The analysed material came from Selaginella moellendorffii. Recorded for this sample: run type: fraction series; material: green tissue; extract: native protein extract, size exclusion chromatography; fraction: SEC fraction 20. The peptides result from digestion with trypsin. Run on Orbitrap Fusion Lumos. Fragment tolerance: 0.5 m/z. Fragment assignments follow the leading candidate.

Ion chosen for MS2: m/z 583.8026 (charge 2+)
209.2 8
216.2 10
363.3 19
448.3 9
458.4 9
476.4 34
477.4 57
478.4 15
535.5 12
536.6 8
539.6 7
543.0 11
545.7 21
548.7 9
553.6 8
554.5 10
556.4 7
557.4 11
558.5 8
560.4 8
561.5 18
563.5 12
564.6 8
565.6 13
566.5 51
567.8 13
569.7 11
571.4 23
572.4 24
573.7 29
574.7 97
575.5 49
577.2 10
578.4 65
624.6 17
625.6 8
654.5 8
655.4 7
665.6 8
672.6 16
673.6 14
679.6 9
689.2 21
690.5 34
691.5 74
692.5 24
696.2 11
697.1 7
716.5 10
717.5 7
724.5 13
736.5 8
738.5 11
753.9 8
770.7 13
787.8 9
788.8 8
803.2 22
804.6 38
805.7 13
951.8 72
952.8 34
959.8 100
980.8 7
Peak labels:
477.4,y4
578.4,y5
691.5,y6
804.6,y7
951.8,y8
216.2,b2
363.3,b3
476.4,b4
690.5,b6
560.4,y5-H2O
458.4,b4-H2O
571.4,b5-H2O
572.4,b5-NH3
448.3,a4
561.5,a5 or y5-NH3
574.7,p-H2O(2+)
478.4,y4 M+1
692.5,y6 M+1
805.7,y7 M+1
952.8,y8 M+1
Best match: SQFLLTGNMR
Match confidence: high
Chemical formula: C50H83N15O15S | Theoretical neutral mass: 1165.5914 Da | Share of listed intensity explained: 51% | Cleavages seen: 5 of 9 | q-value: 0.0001 | Neutral mass: 1165.591 Da